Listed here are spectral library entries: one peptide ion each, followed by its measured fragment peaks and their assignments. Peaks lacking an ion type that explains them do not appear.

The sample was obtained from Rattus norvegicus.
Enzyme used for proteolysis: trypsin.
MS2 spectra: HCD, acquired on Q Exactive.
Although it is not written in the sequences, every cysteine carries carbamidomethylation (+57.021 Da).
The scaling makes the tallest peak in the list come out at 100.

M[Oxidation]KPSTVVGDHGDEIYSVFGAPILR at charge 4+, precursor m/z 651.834
175.119 -> 14 [y1];
177.102 -> 4 [internal FG-CO];
183.149 -> 5 [internal PI-CO];
205.097 -> 17 [internal FG];
211.144 -> 4 [internal PI];
212.139 -> 17 [b2-CH4SO];
226.119 -> 3 [internal GAP];
233.092 -> 10 [internal YS-H2O];
249.673 -> 9 [y4^2+];
251.102 -> 3 [internal YS];
258.127 -> 2 [b2-H2O];
271.176 -> 5 [y2-NH3];
276.137 -> 29 [b2];
285.193 -> 2 [y5^2+];
288.203 -> 4 [y2];
304.166 -> 2 [internal VFG];
324.228 -> 2 [internal PIL];
387.235 -> 3 [y7^2+];
401.287 -> 4 [y3];
481.315 -> 7 [y4-NH3];
498.339 -> 56 [y4];
569.376 -> 15 [y5];
620.785 -> 2 [b12^2+];
626.397 -> 100 [y6];
660.332 -> 4 [b6];
685.304 -> 19 [b13^2+];
741.849 -> 19 [b14^2+];
759.408 -> 3 [b7];
773.466 -> 78 [y7];
823.377 -> 5 [b15^2+];
857.890 -> 17 [b16-H2O^2+];
866.891 -> 7 [b16^2+];
872.538 -> 7 [y8];
907.425 -> 2 [b17-H2O^2+];
916.426 -> 2 [b17^2+];
931.453 -> 2 [b9];
959.575 -> 8 [y9]
Confidence: 99%